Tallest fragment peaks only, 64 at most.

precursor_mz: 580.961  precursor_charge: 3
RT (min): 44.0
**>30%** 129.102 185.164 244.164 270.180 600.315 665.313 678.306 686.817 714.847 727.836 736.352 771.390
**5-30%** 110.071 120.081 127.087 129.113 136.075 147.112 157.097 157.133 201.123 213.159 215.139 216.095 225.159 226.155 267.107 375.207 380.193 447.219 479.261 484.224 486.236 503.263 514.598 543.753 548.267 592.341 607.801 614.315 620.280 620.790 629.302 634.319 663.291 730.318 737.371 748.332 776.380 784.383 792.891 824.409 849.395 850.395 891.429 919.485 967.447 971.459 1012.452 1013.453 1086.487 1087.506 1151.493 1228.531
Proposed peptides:
  GVIVDK(+43.01)DFSHPQMPK (90%)
Modifications: carbamylation on K6
Formula: C77H121N21O23S
Monoisotopic mass: 1739.8665 Da
Matched intensity: 59%
From protein: T-complex protein 1 subunit epsilon (CCT5, P48643)
Position in protein: 227-241
Protein's organism: Homo sapiens
Precursor neutral mass: 1739.861 Da
Stretches of unproven order: G1-V2
Annotation:
147.11  y1
244.16  y2
375.21  y3
503.26  y4
600.32  y5
737.37  y6
824.41  y7
486.24  y8^2+
1086.49  y9
543.75  y9^2+
629.30  y10^2+
686.82  y11^2+
736.35  y12^2+
792.89  y13^2+
157.10  b2
270.18  b3
226.16  y2-H2O
620.79  y10-NH3^2+
678.31  y11-NH3^2+
727.84  y12-NH3^2+
784.38  y13-NH3^2+
129.10  a2
185.16  int. VI-CO
213.16  int. VI
110.07  immonium H
120.08  immonium F

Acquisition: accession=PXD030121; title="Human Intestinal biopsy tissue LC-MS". The analysed material came from Homo sapiens. Sample conditions: material: colon biopsy tissue; clinical group: severe ulcerative colitis; treatment: none (no infliximab history). Protease for the digest: trypsin. The instrument in this experiment was Orbitrap Exploris 480; ions were fragmented by HCD.